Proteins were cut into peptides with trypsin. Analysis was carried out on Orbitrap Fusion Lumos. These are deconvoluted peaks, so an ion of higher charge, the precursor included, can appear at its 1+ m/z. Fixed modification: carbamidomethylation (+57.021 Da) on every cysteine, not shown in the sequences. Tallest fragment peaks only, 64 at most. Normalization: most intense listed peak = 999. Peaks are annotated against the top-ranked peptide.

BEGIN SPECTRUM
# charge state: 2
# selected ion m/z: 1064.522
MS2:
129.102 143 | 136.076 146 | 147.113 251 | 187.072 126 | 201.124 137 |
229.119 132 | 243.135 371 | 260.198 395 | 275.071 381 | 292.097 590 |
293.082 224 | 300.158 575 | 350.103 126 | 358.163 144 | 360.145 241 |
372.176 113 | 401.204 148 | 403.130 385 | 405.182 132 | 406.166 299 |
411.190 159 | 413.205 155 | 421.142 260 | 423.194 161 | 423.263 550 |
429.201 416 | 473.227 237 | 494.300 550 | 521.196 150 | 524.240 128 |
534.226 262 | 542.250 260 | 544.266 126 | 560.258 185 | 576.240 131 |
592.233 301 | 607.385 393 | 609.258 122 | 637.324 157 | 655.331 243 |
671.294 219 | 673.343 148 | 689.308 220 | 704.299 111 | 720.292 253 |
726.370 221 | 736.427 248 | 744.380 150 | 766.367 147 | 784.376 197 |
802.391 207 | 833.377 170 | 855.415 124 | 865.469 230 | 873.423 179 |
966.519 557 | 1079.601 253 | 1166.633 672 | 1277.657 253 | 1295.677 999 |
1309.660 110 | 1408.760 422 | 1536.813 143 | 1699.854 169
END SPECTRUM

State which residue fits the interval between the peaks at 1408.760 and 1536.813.
The separation is 128.053, consistent with glutamine (Q) at residue mass 128.059.

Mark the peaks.
1295.68 y11, 1166.63 y10, 292.10 internal M(+31.99)Q, 300.16 b3, 966.52 y8, 423.26 y3, 494.30 y4, 1408.76 y12, 429.20 b4, 260.20 y2, 607.39 y5, 403.13 internal EM(+31.99)Q-18, 275.07 internal EM(+31.99)-18, 243.14 internal LE, 592.23 b5, 406.17 internal LEM(+31.99), 534.23 internal LEM(+31.99)Q, 421.14 internal EM(+31.99)Q, 1079.60 y9, 720.29 b6, 1277.66 y11-18, 147.11 y1, 736.43 y6, 473.23 internal LTEE, 865.47 y7, 293.08 internal EM(+31.99), 833.38 b7, 1699.85 y14, 411.19 b4-18, 521.20 internal DLEM(+31.99), 401.20 a4, 136.08 Y immonium, 358.16 internal DLE, 1536.81 y13, 129.10 y1-18, 201.12 internal SL, 229.12 internal DL, 405.18 internal M(+31.99)QI, 187.07 b2, 372.18 internal EEL

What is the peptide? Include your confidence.
  ADLEM(+31.99)QIESLTEELAYLK 90%